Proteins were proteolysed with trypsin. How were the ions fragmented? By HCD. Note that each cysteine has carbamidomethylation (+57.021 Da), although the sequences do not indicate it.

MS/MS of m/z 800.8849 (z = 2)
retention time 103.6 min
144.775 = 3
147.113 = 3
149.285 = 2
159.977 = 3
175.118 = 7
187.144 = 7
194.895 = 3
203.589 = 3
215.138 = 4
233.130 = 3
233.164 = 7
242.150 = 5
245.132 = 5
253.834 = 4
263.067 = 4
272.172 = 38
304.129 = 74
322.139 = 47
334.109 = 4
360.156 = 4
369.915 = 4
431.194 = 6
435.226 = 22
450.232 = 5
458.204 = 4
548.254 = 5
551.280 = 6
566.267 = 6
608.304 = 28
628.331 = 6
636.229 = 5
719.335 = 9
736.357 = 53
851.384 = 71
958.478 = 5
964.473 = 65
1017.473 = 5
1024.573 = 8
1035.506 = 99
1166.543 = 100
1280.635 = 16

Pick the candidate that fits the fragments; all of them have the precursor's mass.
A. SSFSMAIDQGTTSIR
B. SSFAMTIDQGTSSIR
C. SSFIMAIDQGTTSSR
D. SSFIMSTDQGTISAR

Choice C (SSFIMAIDQGTTSSR).

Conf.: firm
Assignments:
175.118,y1
245.132,int. IM
304.129,b3-H2O
322.139,b3
431.194,int. MAID
435.226,b4
450.232,y4
548.254,b5-H2O
551.280,y5
566.267,b5
608.304,y6
719.335,y7-NH3
736.357,y7
851.384,y8
964.473,y9
1035.506,y10
1166.543,y11